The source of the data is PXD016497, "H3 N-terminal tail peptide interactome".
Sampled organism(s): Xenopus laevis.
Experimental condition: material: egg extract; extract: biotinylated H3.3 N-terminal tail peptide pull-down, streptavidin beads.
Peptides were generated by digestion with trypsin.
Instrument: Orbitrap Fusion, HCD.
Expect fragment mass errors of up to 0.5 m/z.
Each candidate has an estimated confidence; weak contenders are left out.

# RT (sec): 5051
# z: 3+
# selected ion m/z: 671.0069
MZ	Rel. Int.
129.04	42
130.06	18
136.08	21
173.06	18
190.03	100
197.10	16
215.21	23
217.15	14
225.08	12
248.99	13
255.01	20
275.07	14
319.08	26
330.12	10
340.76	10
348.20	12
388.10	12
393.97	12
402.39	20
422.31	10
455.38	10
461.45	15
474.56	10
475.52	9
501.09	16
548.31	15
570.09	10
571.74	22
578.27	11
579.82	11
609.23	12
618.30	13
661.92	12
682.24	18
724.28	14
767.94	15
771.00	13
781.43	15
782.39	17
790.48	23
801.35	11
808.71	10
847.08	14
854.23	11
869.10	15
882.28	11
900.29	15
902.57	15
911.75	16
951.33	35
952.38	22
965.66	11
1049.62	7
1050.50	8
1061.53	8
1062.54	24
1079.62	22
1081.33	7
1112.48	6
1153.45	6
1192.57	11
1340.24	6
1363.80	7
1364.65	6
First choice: [+42.0106]-M[+15.9949]ELSEGNLQGLTEYLKK
How sure: confident
Modifications: acetylation on the N-terminus and oxidation on M1
Calculated monoisotopic mass: 2009.9980 Da
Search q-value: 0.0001
Interpreted peaks: 275.07 [y2] | 340.76 [y5(2+)] | 781.43 [y6] | 951.33 [y8] | 1079.62 [y9] | 1192.57 [y10] | 1363.80 [y12] | 682.24 [y12(2+)] | 455.38 [y12(3+)] | 790.48 [y14(2+)] | 847.08 [y15(2+)] | 911.75 [y16(2+)] | 190.03 [b1] | 319.08 [b2] | 869.10 [b15(2+)] | 129.04 [y1-H2O] | 1061.53 [y9-H2O] | 1062.54 [y9-NH3] | 902.57 [y16-H2O(2+)] | 501.09 [b4-H2O] | 801.35 [b7-H2O] | 136.08 [imm. Y] | 952.38 [y8+i] | 1364.65 [y12+i]